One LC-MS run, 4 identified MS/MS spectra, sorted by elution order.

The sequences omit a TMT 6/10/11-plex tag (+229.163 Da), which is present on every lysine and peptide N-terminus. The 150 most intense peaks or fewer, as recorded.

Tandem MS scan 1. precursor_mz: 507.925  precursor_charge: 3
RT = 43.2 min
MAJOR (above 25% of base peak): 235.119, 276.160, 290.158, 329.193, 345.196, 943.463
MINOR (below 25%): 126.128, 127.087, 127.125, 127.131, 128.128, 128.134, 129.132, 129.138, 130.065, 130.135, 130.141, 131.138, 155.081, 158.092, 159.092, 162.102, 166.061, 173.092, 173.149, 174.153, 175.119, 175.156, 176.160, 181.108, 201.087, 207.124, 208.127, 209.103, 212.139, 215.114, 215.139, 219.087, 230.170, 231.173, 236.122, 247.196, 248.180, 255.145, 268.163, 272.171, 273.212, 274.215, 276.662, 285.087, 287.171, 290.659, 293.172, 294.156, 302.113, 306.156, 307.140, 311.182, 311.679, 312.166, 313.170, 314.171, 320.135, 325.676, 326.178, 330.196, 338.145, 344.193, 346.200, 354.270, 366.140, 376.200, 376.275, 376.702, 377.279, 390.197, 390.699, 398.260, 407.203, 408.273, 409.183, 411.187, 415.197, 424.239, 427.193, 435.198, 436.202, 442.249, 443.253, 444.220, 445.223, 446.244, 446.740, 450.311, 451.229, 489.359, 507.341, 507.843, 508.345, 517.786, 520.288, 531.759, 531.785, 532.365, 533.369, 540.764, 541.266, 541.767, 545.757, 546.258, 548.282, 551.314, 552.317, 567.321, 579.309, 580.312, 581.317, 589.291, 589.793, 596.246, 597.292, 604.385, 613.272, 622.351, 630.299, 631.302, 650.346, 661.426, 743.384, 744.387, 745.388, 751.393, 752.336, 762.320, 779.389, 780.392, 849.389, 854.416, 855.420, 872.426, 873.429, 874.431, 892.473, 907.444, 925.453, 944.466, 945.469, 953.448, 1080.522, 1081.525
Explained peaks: y1 175.119, y2 272.171, y3 329.193, y4 444.220, y5 630.299, y6 743.384, y7 872.426, y8 943.463, y9 1080.522, y9²⁺ 540.764, y10²⁺ 589.291, b1 345.196, b2 442.249, b3 579.309, b3²⁺ 290.158, b4 650.346, b4²⁺ 325.676, b5 779.389, b5²⁺ 390.197, b6 892.473, b6²⁺ 446.740, b8²⁺ 597.292, y1-NH3 158.092, y2-NH3 255.145, y3-H2O 311.182, y3-NH3 312.166, y4-NH3 427.193, y5-NH3 613.272, y5-NH3²⁺ 307.140, y7-H2O 854.416, y8-H2O 925.453, y9-H2O²⁺ 531.759, b2-H2O 424.239, a3 551.314, a4 622.351, a5 751.393, int GP-CO 127.087, int GP 155.081, int AE-CO 173.092, int HA-CO 181.108, int AE 201.087, int PH-CO 207.124, int HA 209.103, int PH 235.119, int WD 302.113, int PHA 306.156, int AEL 314.171, int HAE-H2O 320.135, int HAE 338.145, int LWD 415.197, int PHAE 435.198, int HAEL 451.229, int PHAEL 548.282, W immonium 159.092, intact tag 230.170, tag reporter 126.128, tag reporter 127.125, tag reporter 127.131, tag reporter 128.128, tag reporter 128.134, tag reporter 129.132, tag reporter 129.138, tag reporter 130.135, tag reporter 130.141, tag reporter 131.138, int PH-CO 13C 208.127, intact tag 13C 231.173, int PH 13C 236.122, b3²⁺ 13C 290.659, y3-NH3 13C 313.170, b4²⁺ 13C 326.178, y3 13C 330.196, b1 13C 346.200, b5²⁺ 13C 390.699, int PHAE 13C 436.202, b2 13C 443.253, y4 13C 445.223, y9²⁺ 13C 541.266, y9²⁺ 13C2 541.767, a3 13C 552.317, b3 13C 580.312, b3 13C2 581.317, y10²⁺ 13C 589.793, y5 13C 631.302, y6 13C 744.387, y6 13C2 745.388, b5 13C 780.392, y7-H2O 13C 855.420, y7 13C 873.429, y7 13C2 874.431, y8 13C 944.466, y8 13C2 945.469, y9 13C 1081.525
Rank 1: DPHAELWDGPR, very strong, 99%
Theoretical neutral mass: 1520.7575 Da | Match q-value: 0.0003

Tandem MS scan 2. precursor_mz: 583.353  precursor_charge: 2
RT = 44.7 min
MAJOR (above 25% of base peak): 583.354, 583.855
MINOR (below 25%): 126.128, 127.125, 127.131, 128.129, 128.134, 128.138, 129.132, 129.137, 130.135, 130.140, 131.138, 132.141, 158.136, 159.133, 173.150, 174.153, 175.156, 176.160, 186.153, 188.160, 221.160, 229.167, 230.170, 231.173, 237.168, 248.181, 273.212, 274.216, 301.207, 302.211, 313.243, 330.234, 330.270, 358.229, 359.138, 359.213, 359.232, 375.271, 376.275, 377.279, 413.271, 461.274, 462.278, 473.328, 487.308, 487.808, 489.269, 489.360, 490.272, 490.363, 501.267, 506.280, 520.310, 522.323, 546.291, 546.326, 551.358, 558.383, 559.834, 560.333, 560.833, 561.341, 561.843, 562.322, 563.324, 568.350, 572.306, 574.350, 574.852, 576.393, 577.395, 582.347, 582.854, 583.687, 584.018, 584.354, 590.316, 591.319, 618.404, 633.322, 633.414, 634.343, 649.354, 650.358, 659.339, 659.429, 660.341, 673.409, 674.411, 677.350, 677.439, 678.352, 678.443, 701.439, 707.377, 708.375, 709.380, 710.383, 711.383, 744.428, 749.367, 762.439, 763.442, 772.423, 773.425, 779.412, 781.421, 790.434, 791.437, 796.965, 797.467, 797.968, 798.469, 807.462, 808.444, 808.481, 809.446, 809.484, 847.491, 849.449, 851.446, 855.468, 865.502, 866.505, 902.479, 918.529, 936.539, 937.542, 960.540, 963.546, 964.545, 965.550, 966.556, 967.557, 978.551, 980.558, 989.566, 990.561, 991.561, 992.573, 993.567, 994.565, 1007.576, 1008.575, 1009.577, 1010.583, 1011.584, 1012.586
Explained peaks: y1 376.275, y2 489.360, y3 576.393, y4 677.439, y5 808.481, y6 865.502, b1 301.207, b2 358.229, b3 489.269, b4 590.316, b5 677.350, b6 790.434, y3-H2O 558.383, y4-H2O 659.429, y6-H2O 847.491, b4-H2O 572.306, b5-H2O 659.339, b6-H2O 772.423, a1 273.212, a2 330.234, a3 461.274, a4 562.322, a5 649.354, a6 762.439, precursor-H2O²⁺ 574.350, precursor²⁺ 583.354, intact tag 230.170, tag reporter 126.128, tag reporter 127.125, tag reporter 127.131, tag reporter 128.129, tag reporter 128.134, tag reporter 128.138, tag reporter 129.132, tag reporter 129.137, tag reporter 130.135, tag reporter 130.140, tag reporter 131.138, tag reporter 13C 132.141, intact tag 13C 231.173, a1 13C 274.216, b1 13C 302.211, b2 13C 359.232, y1 13C 377.279, a3 13C 462.278, b3 13C 490.272, y2 13C 490.363, a4 13C 563.324, precursor-H2O²⁺ 13C 574.852, y3 13C 577.395, precursor²⁺ 13C 583.855, precursor²⁺ 13C2 584.354, b4 13C 591.319, a5 13C 650.358, b5-H2O 13C 660.341, b5 13C 678.352, y4 13C 678.443, a6 13C 763.442, b6-H2O 13C 773.425, b6 13C 791.437, y5 13C 809.484, y6 13C 866.505
Rank 1: AGMTSLK, very strong, 99%
Theoretical neutral mass: 1164.6942 Da | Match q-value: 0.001

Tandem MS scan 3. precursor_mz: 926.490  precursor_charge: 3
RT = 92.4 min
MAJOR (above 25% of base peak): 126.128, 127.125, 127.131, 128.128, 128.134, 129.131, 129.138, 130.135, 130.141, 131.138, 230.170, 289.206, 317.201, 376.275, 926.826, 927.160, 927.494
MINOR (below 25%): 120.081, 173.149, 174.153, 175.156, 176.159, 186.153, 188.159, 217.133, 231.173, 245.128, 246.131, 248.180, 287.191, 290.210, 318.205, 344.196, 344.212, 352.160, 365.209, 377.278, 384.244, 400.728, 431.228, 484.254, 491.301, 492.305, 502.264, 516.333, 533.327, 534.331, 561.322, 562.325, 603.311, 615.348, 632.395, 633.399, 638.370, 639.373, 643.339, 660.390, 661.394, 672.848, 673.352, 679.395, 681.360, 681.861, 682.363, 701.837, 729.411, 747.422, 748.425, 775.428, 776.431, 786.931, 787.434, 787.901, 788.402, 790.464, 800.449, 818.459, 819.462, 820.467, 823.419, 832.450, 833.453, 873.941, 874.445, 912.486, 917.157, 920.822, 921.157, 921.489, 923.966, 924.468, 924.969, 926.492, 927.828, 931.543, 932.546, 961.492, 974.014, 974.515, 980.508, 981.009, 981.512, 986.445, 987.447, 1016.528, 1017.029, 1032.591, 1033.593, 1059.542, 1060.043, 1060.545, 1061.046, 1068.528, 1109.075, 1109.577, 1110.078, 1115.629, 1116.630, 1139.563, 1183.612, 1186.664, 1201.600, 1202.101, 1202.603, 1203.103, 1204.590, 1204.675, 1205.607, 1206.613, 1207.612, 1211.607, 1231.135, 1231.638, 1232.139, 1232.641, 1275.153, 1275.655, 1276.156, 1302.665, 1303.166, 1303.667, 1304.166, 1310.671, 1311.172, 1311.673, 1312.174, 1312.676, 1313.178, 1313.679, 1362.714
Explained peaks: y1 376.275, y2 491.301, y3 638.370, y4 775.428, y5 832.450, y6 961.492, y8 1205.607, y8²⁺ 603.311, y9²⁺ 681.360, y14²⁺ 923.966, y15²⁺ 980.508, y17²⁺ 1059.542, y18²⁺ 1109.075, y20²⁺ 1231.135, b1 317.201, b3 561.322, b4 660.390, b5 747.422, b6 818.459, b7 931.543, b8 1032.591, b10 1204.675, b13²⁺ 786.931, b20²⁺ 1201.600, y9-NH3²⁺ 672.848, b5-H2O 729.411, b6-H2O 800.449, b9-H2O 1115.629, b10-H2O 1186.664, a1 289.206, a3 533.327, a4 632.395, a6 790.464, precursor-NH3³⁺ 920.822, precursor³⁺ 926.492, int PF-CO 217.133, int PF 245.128, int PFV 344.196, int PFVS 431.228, int PFVSA 502.264, int PFVSAL 615.348, F immonium 120.081, intact tag 230.170, tag reporter 126.128, tag reporter 127.125, tag reporter 127.131, tag reporter 128.128, tag reporter 128.134, tag reporter 129.131, tag reporter 129.138, tag reporter 130.135, tag reporter 130.141, tag reporter 131.138, intact tag 13C 231.173, int PF 13C 246.131, a1 13C 290.210, b1 13C 318.205, y1 13C 377.278, y2 13C 492.305, a3 13C 534.331, b3 13C 562.325, a4 13C 633.399, y3 13C 639.373, b4 13C 661.394, y9-NH3²⁺ 13C 673.352, y9²⁺ 13C 681.861, y9²⁺ 13C2 682.363, b5 13C 748.425, y4 13C 776.431, b13²⁺ 13C 787.434, b6 13C 819.462, b6 13C2 820.467, y5 13C 833.453, precursor-NH3³⁺ 13C 921.157, precursor-NH3³⁺ 13C2 921.489, y14²⁺ 13C 924.468, y14²⁺ 13C2 924.969, precursor³⁺ 13C 926.826, precursor³⁺ 13C2 927.160, precursor³⁺ 13C3 927.494, b7 13C 932.546, y15²⁺ 13C 981.009, y15²⁺ 13C2 981.512, b8 13C 1033.593, y17²⁺ 13C 1060.043, y17²⁺ 13C2 1060.545, y17²⁺ 13C3 1061.046, y18²⁺ 13C 1109.577, y18²⁺ 13C2 1110.078, b9-H2O 13C 1116.630, b20²⁺ 13C 1202.101, b20²⁺ 13C2 1202.603, b20²⁺ 13C3 1203.103, y8 13C 1206.613, y8 13C2 1207.612, y20²⁺ 13C 1231.638, y20²⁺ 13C2 1232.139, y20²⁺ 13C3 1232.641
Rank 1: SPFVSALTTAPDRPFEGHFDK, very strong, 99%
Theoretical neutral mass: 2776.4590 Da | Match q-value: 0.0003

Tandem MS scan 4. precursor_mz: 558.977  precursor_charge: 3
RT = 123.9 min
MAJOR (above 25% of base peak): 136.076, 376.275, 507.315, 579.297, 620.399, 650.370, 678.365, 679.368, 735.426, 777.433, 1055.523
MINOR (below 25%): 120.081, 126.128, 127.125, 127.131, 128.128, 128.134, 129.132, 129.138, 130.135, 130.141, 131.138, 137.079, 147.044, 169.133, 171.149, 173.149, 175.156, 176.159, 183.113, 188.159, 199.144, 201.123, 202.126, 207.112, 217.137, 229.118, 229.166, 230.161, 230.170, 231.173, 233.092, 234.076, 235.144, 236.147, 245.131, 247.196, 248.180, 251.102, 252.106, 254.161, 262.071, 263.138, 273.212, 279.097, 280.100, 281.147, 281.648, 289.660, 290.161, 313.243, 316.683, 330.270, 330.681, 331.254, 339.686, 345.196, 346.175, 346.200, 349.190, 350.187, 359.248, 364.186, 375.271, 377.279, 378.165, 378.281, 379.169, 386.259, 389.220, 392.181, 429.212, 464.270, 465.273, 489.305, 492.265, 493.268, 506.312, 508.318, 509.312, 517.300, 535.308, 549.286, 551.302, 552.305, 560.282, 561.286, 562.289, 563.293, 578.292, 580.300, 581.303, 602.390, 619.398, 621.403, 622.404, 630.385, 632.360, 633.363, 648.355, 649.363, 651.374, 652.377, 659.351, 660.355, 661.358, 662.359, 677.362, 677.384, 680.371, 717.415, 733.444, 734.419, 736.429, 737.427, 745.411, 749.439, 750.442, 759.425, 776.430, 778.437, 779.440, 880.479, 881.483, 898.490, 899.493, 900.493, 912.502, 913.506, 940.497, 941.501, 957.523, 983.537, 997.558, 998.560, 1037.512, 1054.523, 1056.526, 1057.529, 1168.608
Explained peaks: y1 376.275, y2 507.315, y2²⁺ 254.161, y3 620.399, y4 735.426, y5 898.490, y6 997.558, b1 345.196, b2 492.265, b3 579.297, b4 678.365, b5 777.433, b6 940.497, b7 1055.523, b8 1168.608, y1-NH3 359.248, y2-H2O 489.305, y3-H2O 602.390, y4-H2O 717.415, y5-H2O 880.479, b3-H2O 561.286, b4-H2O 660.355, b5-H2O 759.425, b7-H2O 1037.512, a2 464.270, a3 551.302, a4 650.370, a5 749.439, a6 912.502, int VV-CO 171.149, int VV 199.144, int DL-CO 201.123, int LM-CO 217.137, int DL 229.118, int VY-CO 235.144, int LM 245.131, int YD-CO 251.102, int VY 263.138, int YD 279.097, int VYD 378.165, int YDL 392.181, F immonium 120.081, Y immonium 136.076, intact tag 230.170, tag reporter 126.128, tag reporter 127.125, tag reporter 127.131, tag reporter 128.128, tag reporter 128.134, tag reporter 129.132, tag reporter 129.138, tag reporter 130.135, tag reporter 130.141, tag reporter 131.138, Y immonium 13C 137.079, int DL-CO 13C 202.126, intact tag 13C 231.173, int VY-CO 13C 236.147, int YD-CO 13C 252.106, int YD 13C 280.100, b1 13C 346.200, y1 13C 377.279, y1 13C2 378.281, int VYD 13C 379.169, a2 13C 465.273, b2 13C 493.268, y2 13C 508.318, a3 13C 552.305, b3-H2O 13C 562.289, b3-H2O 13C2 563.293, b3 13C 580.300, b3 13C2 581.303, y3 13C 621.403, y3 13C2 622.404, a4 13C 651.374, a4 13C2 652.377, b4-H2O 13C 661.358, b4-H2O 13C2 662.359, b4 13C 679.368, b4 13C2 680.371, y4 13C 736.429, y4 13C2 737.427, a5 13C 750.442, b5 13C 778.437, b5 13C2 779.440, y5-H2O 13C 881.483, y5 13C 899.493, y5 13C2 900.493, a6 13C 913.506, b6 13C 941.501, y6 13C 998.560, b7 13C 1056.526, b7 13C2 1057.529
Rank 1: DFSVVYDLMK, very strong, 99%
Theoretical neutral mass: 1673.9104 Da | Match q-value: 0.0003

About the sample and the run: This sample is of Drosophila melanogaster origin. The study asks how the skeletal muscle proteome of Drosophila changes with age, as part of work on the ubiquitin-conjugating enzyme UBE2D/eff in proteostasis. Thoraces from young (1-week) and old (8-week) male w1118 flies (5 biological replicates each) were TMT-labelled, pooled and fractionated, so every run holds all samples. Digestion of the proteins employed trypsin. Mass spectrometer: Orbitrap Fusion. Fragmentation method: HCD.